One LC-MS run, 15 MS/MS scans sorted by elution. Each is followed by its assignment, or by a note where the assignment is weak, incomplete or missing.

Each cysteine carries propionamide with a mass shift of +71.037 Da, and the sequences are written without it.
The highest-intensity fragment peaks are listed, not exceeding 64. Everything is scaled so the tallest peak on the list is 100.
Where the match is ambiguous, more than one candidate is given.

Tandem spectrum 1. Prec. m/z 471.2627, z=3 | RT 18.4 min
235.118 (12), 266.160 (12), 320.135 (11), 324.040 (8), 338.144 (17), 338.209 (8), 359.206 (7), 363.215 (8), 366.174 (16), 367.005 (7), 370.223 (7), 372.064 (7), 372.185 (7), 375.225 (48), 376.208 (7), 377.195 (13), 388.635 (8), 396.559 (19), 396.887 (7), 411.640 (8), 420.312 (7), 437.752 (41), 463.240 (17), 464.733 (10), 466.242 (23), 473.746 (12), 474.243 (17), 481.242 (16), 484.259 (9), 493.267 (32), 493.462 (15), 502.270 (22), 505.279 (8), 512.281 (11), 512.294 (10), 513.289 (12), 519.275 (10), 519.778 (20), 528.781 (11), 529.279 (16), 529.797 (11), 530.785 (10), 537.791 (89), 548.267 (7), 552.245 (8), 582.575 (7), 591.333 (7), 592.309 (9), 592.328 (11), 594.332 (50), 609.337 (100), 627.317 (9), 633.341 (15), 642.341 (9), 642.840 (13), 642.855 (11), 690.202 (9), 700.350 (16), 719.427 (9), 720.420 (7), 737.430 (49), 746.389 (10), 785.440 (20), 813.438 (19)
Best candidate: [-18.0106]-ELIAEHKPHIDK [0.75]; anything else [0.25]
Peak assignments: {"y_3": 375.23, "y_4": 512.28, "y_5": 609.34, "y_6": 737.43, "y_7^2+": 437.75, "y_8^2+": 502.27, "y_9^2+": 537.79, "y_10^2+": 594.33, "y_10^3+": 396.56, "b_3": 338.21, "b_9^2+": 519.28, "b_11^2+": 633.34, "y_5-18": 591.33, "y_5-17": 592.31, "y_6-18": 719.43, "y_8-18^2+": 493.27, "y_9-18^2+": 528.78, "y_9-17^2+": 529.28, "b_7-18": 785.44, "PH internal": 235.12, "HK internal": 266.16, "AEH-18 internal": 320.14, "AEH internal": 338.14, "HKP internal": 363.22, "AEHK internal": 466.24}

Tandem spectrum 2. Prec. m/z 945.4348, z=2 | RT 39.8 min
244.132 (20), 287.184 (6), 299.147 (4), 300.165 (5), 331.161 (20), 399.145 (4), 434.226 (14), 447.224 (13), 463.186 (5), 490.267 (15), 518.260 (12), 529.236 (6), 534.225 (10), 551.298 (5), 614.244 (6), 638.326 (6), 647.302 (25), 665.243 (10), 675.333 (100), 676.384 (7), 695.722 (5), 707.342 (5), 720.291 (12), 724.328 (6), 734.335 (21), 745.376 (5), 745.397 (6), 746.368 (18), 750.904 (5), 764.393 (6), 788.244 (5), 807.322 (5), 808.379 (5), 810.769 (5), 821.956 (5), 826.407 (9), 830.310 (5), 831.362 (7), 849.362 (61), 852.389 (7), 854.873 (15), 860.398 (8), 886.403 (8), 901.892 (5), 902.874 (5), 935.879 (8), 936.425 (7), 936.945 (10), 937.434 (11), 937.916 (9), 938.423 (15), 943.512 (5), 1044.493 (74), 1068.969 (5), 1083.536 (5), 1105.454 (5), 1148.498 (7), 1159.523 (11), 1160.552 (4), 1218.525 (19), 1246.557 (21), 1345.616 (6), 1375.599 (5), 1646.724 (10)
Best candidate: HLSNVSSTGSIDM[+15.9949]VDSPQ [0.85]; anything else [0.15]
Elemental formula: C76H124N22O32S; Matched intensity: 14%; Source protein: Microtubule-associated protein tau (MAPT, P10636); Specificity: one end was not made by the enzyme
Peak assignments: {"y_2": 244.13, "y_3": 331.16, "y_7": 807.32, "b_5": 551.30, "b_6": 638.33, "b_8": 826.41, "b_11": 1083.54, "b_13": 1345.62, "b_16": 1646.72, "y_11-17": 1148.50, "b_7-18": 707.34, "b_8-18": 808.38, "precursor-18^2+": 936.43}

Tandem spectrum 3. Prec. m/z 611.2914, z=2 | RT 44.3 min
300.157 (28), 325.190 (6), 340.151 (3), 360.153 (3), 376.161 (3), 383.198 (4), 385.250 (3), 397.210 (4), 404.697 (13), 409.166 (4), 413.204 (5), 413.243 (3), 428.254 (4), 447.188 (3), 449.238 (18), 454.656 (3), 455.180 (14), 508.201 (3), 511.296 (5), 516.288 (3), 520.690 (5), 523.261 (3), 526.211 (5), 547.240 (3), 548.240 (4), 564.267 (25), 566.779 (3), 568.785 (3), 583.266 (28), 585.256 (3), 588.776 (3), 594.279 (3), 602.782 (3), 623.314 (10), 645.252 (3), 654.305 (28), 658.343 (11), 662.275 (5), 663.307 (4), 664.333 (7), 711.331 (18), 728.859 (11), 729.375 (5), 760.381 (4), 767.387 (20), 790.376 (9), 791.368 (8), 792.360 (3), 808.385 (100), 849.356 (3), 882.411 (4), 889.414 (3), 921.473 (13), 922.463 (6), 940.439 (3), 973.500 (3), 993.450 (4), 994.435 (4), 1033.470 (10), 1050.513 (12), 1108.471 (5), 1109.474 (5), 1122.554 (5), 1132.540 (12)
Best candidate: LD[-18.0106]EDLAAYCR [0.45]; LDE[-18.0106]DLAAYCR [0.45]
The peaks do not settle the modification site.
Source protein: 2',3'-cyclic-nucleotide 3'-phosphodiesterase (CNP, P09543)
Peak assignments under the best match: {"y_4": 583.27, "y_5": 654.31, "y_6": 767.39, "y_7": 882.41, "y_9": 1108.47, "b_3": 340.15, "b_4": 455.18, "y_8-18": 993.45, "y_8-17": 994.44, "y_9 iso1": 1109.47}

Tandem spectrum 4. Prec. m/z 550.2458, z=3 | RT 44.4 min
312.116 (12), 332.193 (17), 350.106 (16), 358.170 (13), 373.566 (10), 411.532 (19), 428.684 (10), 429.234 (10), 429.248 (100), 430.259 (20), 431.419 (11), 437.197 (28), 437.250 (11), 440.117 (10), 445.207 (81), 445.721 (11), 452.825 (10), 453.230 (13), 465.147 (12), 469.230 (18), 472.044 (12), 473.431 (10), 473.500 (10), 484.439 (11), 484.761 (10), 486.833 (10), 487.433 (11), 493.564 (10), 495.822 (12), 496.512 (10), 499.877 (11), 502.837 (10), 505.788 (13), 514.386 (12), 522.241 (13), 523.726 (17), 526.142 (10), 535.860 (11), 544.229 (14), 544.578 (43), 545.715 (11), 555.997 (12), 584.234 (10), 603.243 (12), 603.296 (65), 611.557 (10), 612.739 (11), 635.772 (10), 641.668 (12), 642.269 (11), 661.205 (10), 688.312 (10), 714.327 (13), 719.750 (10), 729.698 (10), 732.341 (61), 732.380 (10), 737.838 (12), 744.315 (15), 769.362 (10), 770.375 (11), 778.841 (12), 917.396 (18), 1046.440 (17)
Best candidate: CHEFVT[-18.0106]FECPGAGK [0.25]; CHE[-18.0106]FVTFECPGAGK [0.15]; anything else [0.60]
The peaks do not settle the modification site.
Peak assignments under the best match: {"y_4": 332.19, "y_5": 429.25, "y_6": 603.30, "y_7": 732.34, "y_13^2+": 737.84, "b_2": 312.12, "b_7": 917.40, "b_8": 1046.44, "b_8^2+": 523.73, "y_7-18": 714.33, "precursor-17^3+": 544.58}

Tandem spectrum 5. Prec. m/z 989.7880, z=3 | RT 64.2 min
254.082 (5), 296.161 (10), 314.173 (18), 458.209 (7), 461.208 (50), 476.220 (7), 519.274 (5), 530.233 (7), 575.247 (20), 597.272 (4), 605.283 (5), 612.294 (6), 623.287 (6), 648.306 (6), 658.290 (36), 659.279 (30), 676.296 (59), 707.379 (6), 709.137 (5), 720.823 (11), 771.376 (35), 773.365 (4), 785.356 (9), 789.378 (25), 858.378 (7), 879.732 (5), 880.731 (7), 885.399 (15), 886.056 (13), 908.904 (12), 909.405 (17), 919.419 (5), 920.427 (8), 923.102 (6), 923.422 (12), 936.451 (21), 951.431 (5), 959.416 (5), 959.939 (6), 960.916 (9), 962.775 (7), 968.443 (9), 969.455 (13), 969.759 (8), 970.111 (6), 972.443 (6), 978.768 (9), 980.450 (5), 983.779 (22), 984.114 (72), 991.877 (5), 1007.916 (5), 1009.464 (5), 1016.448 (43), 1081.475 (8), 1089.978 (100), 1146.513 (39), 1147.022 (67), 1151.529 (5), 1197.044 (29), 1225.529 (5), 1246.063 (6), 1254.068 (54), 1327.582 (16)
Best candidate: [+27.9949]-STLMNTLFNTTFETEEASHHEACVR [0.80]; anything else [0.20]
Peak assignments: {"y_4": 519.27, "y_5": 648.31, "y_8": 1009.46, "y_10^2+": 605.28, "y_14^2+": 858.38, "y_15^2+": 908.90, "y_16^2+": 959.42, "y_17^2+": 1016.45, "y_18^2+": 1089.98, "y_19^2+": 1146.51, "y_20^2+": 1197.04, "y_21^2+": 1254.07, "y_24^3+": 951.43, "b_4": 461.21, "b_5": 575.25, "b_6": 676.30, "b_7": 789.38, "b_8": 936.45, "b_10": 1151.53, "y_17-17^2+": 1007.92, "y_18-17^2+": 1081.48, "b_6-18": 658.29, "b_6-17": 659.28, "b_7-18": 771.38, "b_8-17": 919.42, "precursor-18^3+": 983.78, "precursor-17^3+": 984.11, "y_15^2+ iso1": 909.41, "y_19^2+ iso1": 1147.02}

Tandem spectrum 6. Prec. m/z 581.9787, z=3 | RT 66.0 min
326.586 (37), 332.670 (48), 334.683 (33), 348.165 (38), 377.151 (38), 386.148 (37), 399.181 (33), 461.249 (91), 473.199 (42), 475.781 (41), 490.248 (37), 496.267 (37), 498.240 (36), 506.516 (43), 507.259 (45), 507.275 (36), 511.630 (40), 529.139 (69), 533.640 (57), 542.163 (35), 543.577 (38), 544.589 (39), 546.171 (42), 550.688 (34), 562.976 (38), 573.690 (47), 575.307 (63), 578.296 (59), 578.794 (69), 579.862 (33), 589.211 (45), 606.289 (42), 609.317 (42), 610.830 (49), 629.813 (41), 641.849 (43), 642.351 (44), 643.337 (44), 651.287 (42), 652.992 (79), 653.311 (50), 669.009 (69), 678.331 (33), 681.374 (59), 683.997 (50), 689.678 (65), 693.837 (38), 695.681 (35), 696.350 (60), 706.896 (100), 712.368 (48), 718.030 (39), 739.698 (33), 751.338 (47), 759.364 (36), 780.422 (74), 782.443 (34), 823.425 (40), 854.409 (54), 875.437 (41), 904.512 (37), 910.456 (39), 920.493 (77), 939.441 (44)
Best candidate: SPFGHGLKPLDVAFMK [0.70]; anything else [0.30]
Peak assignments: {"y_4": 496.27, "y_7": 823.43, "y_8": 920.49, "y_13^2+": 706.90, "y_14^2+": 780.42, "b_7": 696.35, "b_9^2+": 461.25, "b_11^2+": 575.31, "y_5-17": 578.30, "b_7-18": 678.33, "FGHG internal": 399.18, "PFGHGL internal": 609.32}

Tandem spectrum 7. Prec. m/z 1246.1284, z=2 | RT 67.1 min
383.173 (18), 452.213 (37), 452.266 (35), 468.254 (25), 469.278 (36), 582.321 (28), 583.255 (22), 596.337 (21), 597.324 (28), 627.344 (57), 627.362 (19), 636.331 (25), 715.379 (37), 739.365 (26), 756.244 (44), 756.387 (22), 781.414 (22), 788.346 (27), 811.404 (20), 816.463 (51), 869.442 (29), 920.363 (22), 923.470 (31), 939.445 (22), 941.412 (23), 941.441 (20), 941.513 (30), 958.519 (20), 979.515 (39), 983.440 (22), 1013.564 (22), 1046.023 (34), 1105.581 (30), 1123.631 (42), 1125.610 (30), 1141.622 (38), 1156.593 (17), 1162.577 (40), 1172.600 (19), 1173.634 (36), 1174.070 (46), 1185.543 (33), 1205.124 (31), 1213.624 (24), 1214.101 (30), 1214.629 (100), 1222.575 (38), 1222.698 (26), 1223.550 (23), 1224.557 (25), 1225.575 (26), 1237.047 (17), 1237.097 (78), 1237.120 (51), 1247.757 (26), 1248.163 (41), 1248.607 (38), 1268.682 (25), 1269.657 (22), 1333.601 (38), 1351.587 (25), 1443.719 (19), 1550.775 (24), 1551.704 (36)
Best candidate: no peptide assigned

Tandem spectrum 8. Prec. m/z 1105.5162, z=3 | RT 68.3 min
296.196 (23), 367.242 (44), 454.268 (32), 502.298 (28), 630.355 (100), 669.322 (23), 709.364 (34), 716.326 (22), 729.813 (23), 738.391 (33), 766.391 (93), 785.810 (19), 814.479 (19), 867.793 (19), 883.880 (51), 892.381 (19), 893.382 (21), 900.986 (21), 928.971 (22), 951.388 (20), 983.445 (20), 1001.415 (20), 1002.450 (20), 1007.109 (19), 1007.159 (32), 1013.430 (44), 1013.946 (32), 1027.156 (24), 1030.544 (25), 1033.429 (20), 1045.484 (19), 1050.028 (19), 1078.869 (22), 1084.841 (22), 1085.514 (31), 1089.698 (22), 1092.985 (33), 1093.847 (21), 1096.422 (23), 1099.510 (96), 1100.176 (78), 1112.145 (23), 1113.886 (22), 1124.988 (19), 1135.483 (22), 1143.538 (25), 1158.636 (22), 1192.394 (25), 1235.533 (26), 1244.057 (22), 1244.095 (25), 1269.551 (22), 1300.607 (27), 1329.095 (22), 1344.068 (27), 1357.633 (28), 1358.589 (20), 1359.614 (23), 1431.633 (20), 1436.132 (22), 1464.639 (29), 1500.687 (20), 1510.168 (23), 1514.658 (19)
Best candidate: AVLAS[+27.9949]MDNENM[+15.9949]HTPDIGGQGTTSEAIQDVIR [0.15]; [+27.9949]-AVLASMDNENM[+15.9949]HTPDIGGQGTTSEAIQDVIR [0.10]; anything else [0.75]
The peaks do not settle the modification site.
Peak assignments under the best match: {"y_4": 502.30, "y_5": 630.36, "y_7": 814.48, "y_9": 1030.54, "y_13^2+": 709.36, "y_15^2+": 766.39, "y_18^2+": 928.97, "y_25^2+": 1357.63, "b_7": 716.33, "b_13^2+": 729.81, "b_16^2+": 892.38, "b_19^2+": 1013.43, "b_28^2+": 1464.64, "b_16-17^2+": 883.88, "b_20-17^2+": 1033.43, "precursor-18^3+": 1099.51}

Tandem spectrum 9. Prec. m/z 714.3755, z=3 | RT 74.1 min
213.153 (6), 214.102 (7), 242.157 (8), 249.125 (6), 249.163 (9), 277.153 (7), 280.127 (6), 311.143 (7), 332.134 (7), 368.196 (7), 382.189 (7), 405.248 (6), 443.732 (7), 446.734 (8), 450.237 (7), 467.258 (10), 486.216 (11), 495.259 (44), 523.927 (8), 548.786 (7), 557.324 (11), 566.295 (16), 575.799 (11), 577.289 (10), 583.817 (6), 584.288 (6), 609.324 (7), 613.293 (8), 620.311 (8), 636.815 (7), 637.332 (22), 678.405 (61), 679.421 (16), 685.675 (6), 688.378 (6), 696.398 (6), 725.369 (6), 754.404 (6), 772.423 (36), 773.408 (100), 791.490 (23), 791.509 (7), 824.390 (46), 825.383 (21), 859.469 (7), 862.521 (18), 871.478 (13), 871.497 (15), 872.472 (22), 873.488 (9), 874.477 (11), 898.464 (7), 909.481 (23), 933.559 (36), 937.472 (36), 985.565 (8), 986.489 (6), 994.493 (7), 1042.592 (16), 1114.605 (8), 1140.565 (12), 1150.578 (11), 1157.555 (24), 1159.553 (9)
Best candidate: unknown

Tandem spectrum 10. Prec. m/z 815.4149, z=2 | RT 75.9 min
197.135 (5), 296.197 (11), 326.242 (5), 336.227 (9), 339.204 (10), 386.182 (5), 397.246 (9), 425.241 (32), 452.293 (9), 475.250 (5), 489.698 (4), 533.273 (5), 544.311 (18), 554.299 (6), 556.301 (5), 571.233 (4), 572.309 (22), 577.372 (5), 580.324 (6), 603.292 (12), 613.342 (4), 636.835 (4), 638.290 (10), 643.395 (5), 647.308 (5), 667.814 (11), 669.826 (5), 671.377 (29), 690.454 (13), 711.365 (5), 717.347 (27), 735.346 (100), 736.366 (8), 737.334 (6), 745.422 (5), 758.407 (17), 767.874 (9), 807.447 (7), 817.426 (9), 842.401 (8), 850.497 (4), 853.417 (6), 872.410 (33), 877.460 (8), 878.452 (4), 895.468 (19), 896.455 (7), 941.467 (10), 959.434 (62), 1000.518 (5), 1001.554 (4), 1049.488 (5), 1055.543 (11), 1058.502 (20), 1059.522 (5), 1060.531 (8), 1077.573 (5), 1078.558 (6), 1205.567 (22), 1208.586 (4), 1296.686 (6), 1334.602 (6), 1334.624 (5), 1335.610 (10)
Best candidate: PVVEFVSHPSTTCR [0.99]
Elemental formula: C71H112N20O22S; Matched intensity: 63%; Source protein: DNA-dependent protein kinase catalytic subunit (PRKDC, P78527); Specificity: one end was not made by the enzyme
Peak assignments: {"y_5": 638.29, "y_6": 735.35, "y_7": 872.41, "y_8": 959.43, "y_9": 1058.50, "y_10": 1205.57, "y_10^2+": 603.29, "y_11": 1334.62, "y_11^2+": 667.81, "y_12^2+": 717.35, "b_3": 296.20, "b_4": 425.24, "b_5": 572.31, "b_6": 671.38, "b_7": 758.41, "b_8": 895.47, "b_5-18": 554.30, "b_8-18": 877.46, "a_4": 397.25, "a_5": 544.31}

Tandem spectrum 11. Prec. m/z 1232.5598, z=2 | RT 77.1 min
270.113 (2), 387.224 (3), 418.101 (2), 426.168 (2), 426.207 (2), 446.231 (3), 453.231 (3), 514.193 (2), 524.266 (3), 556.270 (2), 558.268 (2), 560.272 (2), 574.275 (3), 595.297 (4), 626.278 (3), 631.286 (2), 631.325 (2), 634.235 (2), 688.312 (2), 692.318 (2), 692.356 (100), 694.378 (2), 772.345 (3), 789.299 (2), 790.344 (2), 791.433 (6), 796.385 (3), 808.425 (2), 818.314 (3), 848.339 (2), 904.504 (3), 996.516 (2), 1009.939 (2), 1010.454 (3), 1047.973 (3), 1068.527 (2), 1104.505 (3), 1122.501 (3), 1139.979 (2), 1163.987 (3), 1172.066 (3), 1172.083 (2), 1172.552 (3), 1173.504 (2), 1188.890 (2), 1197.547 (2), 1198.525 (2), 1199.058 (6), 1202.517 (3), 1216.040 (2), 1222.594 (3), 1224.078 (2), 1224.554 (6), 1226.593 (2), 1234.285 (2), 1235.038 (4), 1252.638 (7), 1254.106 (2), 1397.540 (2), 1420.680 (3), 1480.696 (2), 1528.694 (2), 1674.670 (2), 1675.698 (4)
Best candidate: GSSTLQSEGSNSDM[+15.9949]YLVPAAMFR [0.90]
Elemental formula: C103H162N28O38S2; Matched intensity: 50%; Source protein: Glutamine synthetase (GLUL, P15104); Specificity: one end was not made by the enzyme
Peak assignments: {"y_3": 453.23, "y_4": 524.27, "y_5": 595.30, "y_6": 692.36, "y_7": 791.43, "y_8": 904.50, "y_18^2+": 1009.94, "b_5": 446.23, "b_6": 574.28, "b_8": 790.34, "b_14": 1397.54, "b_6-18": 556.27, "b_8-18": 772.35}

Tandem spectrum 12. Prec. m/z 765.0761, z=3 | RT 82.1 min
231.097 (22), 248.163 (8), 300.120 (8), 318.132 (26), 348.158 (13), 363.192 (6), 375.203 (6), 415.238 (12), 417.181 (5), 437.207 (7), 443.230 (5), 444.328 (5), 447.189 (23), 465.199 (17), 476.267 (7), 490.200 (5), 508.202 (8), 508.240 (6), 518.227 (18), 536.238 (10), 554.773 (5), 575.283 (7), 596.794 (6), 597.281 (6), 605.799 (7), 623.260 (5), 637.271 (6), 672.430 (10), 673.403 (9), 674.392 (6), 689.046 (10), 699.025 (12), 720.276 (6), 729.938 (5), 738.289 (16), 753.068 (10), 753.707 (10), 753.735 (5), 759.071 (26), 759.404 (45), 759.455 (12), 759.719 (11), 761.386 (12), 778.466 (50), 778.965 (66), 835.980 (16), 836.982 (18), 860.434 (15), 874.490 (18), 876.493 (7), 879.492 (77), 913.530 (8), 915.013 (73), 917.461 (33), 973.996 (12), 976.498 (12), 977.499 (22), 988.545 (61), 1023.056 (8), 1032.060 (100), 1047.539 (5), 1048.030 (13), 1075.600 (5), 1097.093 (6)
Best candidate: TESFASDPILYRPVAVALDTK [0.99]
Elemental formula: C104H165N25O33; Matched intensity: 66%; Source protein: Pyruvate kinase PKM (PKM, P14618); Specificity: one end was not made by the enzyme
Peak assignments: {"y_2": 248.16, "y_3": 363.19, "y_4": 476.27, "y_9": 913.53, "y_12^2+": 673.40, "y_13^2+": 729.94, "y_14^2+": 778.47, "y_15^2+": 835.98, "y_16^2+": 879.49, "y_17^2+": 915.01, "y_18^2+": 988.55, "y_19^2+": 1032.06, "b_2": 231.10, "b_3": 318.13, "b_4": 465.20, "b_5": 536.24, "b_6": 623.26, "b_7": 738.29, "y_19-18^2+": 1023.06, "b_3-18": 300.12, "b_4-18": 447.19, "b_5-18": 518.23, "b_7-18": 720.28, "a_5": 508.24, "precursor-18^3+": 759.07, "precursor-17^3+": 759.40, "y_14^2+ iso1": 778.97}

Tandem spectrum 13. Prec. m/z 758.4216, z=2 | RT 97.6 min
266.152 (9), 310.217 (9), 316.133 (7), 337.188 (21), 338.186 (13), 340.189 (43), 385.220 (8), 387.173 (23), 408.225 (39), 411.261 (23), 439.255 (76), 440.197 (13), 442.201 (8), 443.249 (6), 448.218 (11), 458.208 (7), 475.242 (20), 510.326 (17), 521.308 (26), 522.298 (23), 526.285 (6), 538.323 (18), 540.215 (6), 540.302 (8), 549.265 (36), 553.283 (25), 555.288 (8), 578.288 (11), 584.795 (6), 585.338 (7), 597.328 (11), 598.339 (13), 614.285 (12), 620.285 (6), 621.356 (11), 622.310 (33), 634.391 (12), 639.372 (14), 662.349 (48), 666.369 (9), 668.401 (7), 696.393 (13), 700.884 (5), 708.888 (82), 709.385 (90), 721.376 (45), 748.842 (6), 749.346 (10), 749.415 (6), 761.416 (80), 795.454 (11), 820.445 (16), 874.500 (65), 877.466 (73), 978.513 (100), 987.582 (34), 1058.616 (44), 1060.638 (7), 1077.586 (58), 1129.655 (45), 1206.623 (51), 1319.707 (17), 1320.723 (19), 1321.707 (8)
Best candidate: VPLEVTGVVFHYR [0.99]
Elemental formula: C72H110N18O18; Matched intensity: 58%; Source protein: Neurocan core protein (NCAN, O14594); Specificity: one end was not made by the enzyme
Peak assignments: {"y_2": 338.19, "y_3": 475.24, "y_4": 622.31, "y_5": 721.38, "y_6": 820.45, "y_7": 877.47, "y_8": 978.51, "y_9": 1077.59, "y_10": 1206.62, "y_11": 1319.71, "y_12^2+": 708.89, "b_3": 310.22, "b_4": 439.26, "b_5": 538.32, "b_6": 639.37, "b_7": 696.39, "b_8": 795.45, "y_3-17": 458.21, "b_6-18": 621.36, "b_12-18^2+": 662.35, "a_4": 411.26, "a_5": 510.33, "a_7": 668.40, "precursor-18^2+": 749.42, "PLE internal": 340.19, "LEVT internal": 443.25, "PLEVT internal": 540.30, "PLEVTG internal": 597.33, "y_12^2+ iso1": 709.39}

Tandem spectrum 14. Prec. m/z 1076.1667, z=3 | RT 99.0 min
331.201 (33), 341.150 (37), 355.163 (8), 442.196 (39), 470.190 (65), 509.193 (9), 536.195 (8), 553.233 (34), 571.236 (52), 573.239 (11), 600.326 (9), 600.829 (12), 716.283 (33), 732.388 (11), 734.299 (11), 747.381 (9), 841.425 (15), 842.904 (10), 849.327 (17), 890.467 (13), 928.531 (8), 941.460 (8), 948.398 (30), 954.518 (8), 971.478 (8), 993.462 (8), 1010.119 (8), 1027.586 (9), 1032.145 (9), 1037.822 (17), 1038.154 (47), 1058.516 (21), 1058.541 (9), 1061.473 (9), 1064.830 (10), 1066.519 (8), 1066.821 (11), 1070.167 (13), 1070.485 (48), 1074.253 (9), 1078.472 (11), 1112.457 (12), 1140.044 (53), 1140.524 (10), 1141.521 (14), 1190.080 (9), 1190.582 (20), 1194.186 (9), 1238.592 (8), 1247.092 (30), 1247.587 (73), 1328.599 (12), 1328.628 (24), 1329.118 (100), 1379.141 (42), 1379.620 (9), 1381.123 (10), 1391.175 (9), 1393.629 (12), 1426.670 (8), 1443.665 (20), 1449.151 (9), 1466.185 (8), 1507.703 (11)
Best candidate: [+27.9949]-SPQETYDVYCYVDHLDGDVFHLTVPSK [0.90]
Elemental formula: C145H208N34O48S; Matched intensity: 65%; Source protein: Versican core protein (VCAN, P13611)
Peak assignments: {"y_3": 331.20, "y_8": 928.53, "y_9": 1027.59, "y_11^2+": 600.33, "y_17^2+": 971.48, "y_18^2+": 1058.52, "y_19^2+": 1140.04, "y_21^2+": 1247.09, "y_22^2+": 1328.63, "y_23^2+": 1379.14, "y_24^2+": 1443.67, "y_25^2+": 1507.70, "y_26^3+": 1037.82, "b_3": 341.15, "b_4": 470.19, "b_5": 571.24, "b_6": 734.30, "b_7": 849.33, "b_8": 948.40, "y_21-17^2+": 1238.59, "b_5-18": 553.23, "b_6-18": 716.28, "a_4": 442.20, "precursor-18^3+": 1070.17, "precursor-17^3+": 1070.49, "PQE internal": 355.16, "ETYD internal": 509.19, "y_11^2+ iso1": 600.83, "y_26^3+ iso1": 1038.15, "y_21^2+ iso1": 1247.59}

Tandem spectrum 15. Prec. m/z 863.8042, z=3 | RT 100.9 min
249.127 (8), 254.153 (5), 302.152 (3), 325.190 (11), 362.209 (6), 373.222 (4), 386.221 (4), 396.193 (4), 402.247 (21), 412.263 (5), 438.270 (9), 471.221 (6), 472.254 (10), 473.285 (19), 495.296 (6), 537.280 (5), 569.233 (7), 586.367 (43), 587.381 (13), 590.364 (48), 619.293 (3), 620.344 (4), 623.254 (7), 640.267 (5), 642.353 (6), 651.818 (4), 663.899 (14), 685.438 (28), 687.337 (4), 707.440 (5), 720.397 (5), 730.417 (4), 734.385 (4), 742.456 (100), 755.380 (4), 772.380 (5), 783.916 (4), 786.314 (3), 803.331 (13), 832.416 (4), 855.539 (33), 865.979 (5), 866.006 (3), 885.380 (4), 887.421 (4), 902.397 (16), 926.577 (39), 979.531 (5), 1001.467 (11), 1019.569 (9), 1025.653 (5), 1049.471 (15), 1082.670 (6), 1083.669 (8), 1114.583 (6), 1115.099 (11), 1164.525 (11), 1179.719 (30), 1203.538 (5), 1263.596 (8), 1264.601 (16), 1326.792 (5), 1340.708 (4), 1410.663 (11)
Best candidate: TFIPGQGN[+0.9840]NAYVFPGVALGVIAGGIR [0.45]; TFIPGQGNN[+0.9840]AYVFPGVALGVIAGGIR [0.40]; TFIPGQ[+0.9840]GNNAYVFPGVALGVIAGGIR [0.10]
The peaks do not settle the modification site.
Source protein: NADP-dependent malic enzyme, mitochondrial (ME3, Q16798)
Peak assignments under the best match: {"y_4": 402.25, "y_5": 473.29, "y_6": 586.37, "y_7": 685.44, "y_8": 742.46, "y_9": 855.54, "y_10": 926.58, "y_11": 1025.65, "y_12": 1082.67, "y_13": 1179.72, "y_13^2+": 590.36, "y_14": 1326.79, "y_14^2+": 663.90, "y_23^2+": 1114.58, "b_2": 249.13, "b_3": 362.21, "b_10": 1001.47, "b_11": 1164.53, "b_12": 1263.60, "b_13": 1410.66, "FPG internal": 302.15, "PGVAL internal": 438.27, "PGVALG internal": 495.30, "PGQGN[+0.9840]N internal": 569.23}

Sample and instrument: organism=Homo sapiens. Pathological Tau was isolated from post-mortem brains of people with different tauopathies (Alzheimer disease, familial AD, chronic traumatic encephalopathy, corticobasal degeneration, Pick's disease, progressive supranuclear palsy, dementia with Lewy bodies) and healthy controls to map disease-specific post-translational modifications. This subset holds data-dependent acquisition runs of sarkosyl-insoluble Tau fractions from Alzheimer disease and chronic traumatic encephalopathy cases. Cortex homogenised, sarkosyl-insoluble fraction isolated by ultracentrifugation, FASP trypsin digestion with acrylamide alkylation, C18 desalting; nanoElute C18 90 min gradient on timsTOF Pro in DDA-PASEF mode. Sample conditions: material: cerebral cortex; clinical group: chronic traumatic encephalopathy; extract: sarkosyl-insoluble fraction. enzyme=trypsin. Recorded on timsTOF Pro.